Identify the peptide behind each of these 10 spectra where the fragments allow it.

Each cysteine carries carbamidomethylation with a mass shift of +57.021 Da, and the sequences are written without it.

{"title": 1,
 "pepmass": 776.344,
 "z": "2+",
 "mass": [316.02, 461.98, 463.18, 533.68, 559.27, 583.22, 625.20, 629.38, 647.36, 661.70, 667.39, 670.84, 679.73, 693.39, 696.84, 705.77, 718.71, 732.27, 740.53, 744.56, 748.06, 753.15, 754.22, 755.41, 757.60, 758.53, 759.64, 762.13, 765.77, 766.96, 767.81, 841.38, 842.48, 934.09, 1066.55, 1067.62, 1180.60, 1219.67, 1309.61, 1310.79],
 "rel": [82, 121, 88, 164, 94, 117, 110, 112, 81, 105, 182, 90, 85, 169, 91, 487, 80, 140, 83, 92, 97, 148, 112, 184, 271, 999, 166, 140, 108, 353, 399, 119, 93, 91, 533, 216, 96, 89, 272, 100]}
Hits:
  LEENPQSEYEGEK: 99%
Calculated monoisotopic mass: 1550.6736 Da
Intensity explained: 35%
Taxon: Ceratopteris richardii
Observed mass: 1550.673 Da
Ion assignments:
y4 461.98
y5 625.20
y7 841.38
y9 1066.55
y9 2+ 533.68
y10 1180.60
y11 1309.61
b5 583.22
b10 1219.67
y3-NH3 316.02
b6-H2O 693.39
precursor-H2O 2+ 766.96
y9 M+1 1067.62
y11 M+1 1310.79

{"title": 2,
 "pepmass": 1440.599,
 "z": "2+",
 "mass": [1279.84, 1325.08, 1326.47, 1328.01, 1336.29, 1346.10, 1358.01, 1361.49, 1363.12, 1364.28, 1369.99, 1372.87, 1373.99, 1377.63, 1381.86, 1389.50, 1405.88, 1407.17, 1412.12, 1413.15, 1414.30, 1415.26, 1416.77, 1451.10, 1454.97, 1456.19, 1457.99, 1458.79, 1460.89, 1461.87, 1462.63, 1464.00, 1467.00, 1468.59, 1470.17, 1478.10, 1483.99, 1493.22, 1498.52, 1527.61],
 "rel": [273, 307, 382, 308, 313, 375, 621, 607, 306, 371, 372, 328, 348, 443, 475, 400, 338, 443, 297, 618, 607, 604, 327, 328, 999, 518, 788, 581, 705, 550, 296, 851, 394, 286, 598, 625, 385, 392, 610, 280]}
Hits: unassigned
Observed mass: 2879.183 Da

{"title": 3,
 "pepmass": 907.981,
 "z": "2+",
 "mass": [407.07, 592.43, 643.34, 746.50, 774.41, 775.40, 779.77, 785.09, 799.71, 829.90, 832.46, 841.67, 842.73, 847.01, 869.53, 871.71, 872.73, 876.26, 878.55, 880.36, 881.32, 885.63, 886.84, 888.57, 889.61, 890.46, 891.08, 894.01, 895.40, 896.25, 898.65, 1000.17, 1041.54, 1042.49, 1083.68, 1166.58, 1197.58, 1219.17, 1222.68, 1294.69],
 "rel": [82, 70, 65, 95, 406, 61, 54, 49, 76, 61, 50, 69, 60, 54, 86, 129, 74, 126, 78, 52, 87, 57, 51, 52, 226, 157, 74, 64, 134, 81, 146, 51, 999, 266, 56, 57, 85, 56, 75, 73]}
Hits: unknown
Observed mass: 1813.947 Da

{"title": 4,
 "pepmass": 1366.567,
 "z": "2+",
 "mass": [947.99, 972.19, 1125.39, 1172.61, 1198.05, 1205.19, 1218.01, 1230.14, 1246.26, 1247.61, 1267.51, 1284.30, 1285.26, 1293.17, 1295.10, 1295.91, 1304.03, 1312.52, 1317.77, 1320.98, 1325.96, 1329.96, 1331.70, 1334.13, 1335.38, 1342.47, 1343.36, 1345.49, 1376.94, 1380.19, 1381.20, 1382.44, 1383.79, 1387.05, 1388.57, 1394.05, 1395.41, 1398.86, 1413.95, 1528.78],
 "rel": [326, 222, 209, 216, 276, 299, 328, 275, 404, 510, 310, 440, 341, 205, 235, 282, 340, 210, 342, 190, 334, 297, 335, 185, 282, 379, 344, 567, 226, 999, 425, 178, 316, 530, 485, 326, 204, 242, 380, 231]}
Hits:
  MSSMPRMDSSSSSDDYDGEEHIIR: 40%
Observed mass: 2731.119 Da
Ion assignments:
b12 1284.30
y21-H2O 2+ 1205.19
b12 M+1 1285.26

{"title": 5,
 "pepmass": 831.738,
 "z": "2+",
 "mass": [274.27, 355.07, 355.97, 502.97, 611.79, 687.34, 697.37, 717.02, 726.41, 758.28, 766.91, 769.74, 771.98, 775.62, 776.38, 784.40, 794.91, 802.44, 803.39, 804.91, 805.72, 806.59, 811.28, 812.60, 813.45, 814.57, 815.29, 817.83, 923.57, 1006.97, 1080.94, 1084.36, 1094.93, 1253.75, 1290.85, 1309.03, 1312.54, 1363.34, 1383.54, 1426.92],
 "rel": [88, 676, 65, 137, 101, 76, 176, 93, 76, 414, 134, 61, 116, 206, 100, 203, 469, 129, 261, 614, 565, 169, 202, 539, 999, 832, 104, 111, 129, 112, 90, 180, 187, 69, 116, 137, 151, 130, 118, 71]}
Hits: no reliable match
Observed mass: 1661.461 Da

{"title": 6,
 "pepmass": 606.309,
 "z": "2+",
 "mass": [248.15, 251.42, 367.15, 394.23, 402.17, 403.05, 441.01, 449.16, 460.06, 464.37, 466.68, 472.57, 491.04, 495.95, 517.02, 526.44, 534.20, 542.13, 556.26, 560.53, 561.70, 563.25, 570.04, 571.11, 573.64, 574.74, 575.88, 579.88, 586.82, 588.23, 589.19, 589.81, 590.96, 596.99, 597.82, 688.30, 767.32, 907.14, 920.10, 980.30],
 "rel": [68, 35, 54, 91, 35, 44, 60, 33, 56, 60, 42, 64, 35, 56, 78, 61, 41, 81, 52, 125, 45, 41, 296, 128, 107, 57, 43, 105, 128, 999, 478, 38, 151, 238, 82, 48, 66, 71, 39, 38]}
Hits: none found
Observed mass: 1210.603 Da

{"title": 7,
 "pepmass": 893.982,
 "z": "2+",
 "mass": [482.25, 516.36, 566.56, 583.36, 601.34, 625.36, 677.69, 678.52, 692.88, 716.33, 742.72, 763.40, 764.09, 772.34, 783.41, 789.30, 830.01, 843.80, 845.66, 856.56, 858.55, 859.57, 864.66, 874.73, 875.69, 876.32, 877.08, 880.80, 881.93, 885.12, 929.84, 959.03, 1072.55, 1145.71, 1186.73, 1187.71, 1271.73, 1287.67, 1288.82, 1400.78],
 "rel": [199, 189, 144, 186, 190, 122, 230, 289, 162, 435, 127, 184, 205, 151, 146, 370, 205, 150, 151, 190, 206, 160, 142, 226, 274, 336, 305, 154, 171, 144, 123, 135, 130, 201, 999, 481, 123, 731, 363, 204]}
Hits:
  DGITITPIFITVDPER: 85%
Calculated monoisotopic mass: 1785.9513 Da
Intensity explained: 45%
Taxon: Ceratopteris richardii
Observed mass: 1785.949 Da
Ion assignments:
y4 516.36
y6 716.33
y10 1186.73
y11 1287.67
y12 1400.78
b6 601.34
b12 1271.73
y9-NH3 1072.55
b5-H2O 482.25
b6-H2O 583.36
precursor-H2O 2+ 885.12
y10 M+1 1187.71
y11 M+1 1288.82

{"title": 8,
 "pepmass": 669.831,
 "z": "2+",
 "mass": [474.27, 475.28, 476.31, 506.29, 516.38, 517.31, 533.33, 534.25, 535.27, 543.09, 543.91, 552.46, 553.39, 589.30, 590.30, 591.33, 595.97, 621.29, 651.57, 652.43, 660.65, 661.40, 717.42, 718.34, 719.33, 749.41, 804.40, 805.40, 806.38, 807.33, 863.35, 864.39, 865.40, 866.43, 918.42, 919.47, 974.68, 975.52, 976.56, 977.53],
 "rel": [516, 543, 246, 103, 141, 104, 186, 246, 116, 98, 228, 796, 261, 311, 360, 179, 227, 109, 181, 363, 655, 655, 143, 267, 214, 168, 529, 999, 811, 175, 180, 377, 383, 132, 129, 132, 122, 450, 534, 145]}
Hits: not identified
Observed mass: 1337.647 Da

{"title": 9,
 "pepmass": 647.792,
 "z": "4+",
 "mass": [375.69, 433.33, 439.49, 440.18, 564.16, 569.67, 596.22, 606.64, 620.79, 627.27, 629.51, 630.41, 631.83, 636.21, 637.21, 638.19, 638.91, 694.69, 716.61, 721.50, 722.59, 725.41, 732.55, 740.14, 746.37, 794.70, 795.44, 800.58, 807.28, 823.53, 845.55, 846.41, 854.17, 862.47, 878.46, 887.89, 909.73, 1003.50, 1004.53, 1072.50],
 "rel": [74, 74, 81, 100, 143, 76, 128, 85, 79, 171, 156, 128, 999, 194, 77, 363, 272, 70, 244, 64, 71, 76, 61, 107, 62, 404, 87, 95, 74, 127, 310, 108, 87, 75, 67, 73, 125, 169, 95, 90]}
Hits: no peptide assigned
Observed mass: 2587.139 Da

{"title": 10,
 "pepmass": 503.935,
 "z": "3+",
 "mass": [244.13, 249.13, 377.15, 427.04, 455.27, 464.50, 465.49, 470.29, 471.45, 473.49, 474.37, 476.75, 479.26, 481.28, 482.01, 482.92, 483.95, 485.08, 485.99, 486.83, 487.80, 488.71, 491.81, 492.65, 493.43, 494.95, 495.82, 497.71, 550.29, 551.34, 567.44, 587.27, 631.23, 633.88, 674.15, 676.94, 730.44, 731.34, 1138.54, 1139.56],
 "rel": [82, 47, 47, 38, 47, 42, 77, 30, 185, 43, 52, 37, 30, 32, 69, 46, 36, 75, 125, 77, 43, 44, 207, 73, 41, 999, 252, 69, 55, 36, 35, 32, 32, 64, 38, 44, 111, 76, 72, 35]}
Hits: unidentified
Observed mass: 1508.783 Da

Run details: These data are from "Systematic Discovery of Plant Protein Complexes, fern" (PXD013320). The material is from Ceratopteris richardii. Enzymatic digestion was performed using trypsin. Spectra were acquired on Orbitrap Fusion. Fragment masses are of low resolution, good to about 0.5 m/z.